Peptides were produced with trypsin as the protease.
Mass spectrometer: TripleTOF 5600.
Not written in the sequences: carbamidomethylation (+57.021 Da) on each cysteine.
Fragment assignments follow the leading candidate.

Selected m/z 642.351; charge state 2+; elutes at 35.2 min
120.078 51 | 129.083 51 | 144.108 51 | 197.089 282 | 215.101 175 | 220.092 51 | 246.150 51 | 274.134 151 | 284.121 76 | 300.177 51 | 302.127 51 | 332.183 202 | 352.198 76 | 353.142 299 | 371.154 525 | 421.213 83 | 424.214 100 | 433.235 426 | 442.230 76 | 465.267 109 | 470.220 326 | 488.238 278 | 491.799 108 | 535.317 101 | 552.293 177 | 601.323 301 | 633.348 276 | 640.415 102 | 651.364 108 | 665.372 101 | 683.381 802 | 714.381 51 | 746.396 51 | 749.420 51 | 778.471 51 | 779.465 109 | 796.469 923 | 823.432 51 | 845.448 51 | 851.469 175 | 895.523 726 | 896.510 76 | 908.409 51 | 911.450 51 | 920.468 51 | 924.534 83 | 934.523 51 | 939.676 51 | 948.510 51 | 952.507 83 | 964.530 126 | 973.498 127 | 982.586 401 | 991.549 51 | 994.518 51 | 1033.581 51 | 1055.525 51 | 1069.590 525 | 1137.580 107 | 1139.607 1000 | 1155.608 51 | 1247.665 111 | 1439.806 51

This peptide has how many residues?
Number of residues: 12.

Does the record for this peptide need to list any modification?
Yes, list acetylation on the N-terminus.

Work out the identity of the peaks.
433.235 y4, 683.381 y6 +LH, 796.469 y7 +L, 895.523 y8 +V, 982.586 y9 +S, 1069.590 y10 +S, 215.101 b2 +(+42.01)-TA, 488.238 b5 +SSV, 601.323 b6 +L, 851.469 b8 +LH, 952.507 b9 +T, 1137.580 b11 +GQ, 552.293 y5-H2O, 665.372 y6-H2O, 778.471 y7-H2O, 197.089 b2-H2O, 284.121 b3-H2O, 371.154 b4-H2O, 470.220 b5-H2O, 633.348 parent-H2O++, 352.198 int LHT

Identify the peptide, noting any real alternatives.
1) (+42.01)-TASSVLLHTGQK	very high

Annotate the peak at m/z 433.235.
The peak at m/z 433.235 is the ion y4, which here means the last 4 residues (TGQK), charge 1+.

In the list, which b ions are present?
b2, b5, b6, b8, b9 and b11.

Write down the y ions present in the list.
y4, y6, y7, y8, y9 and y10.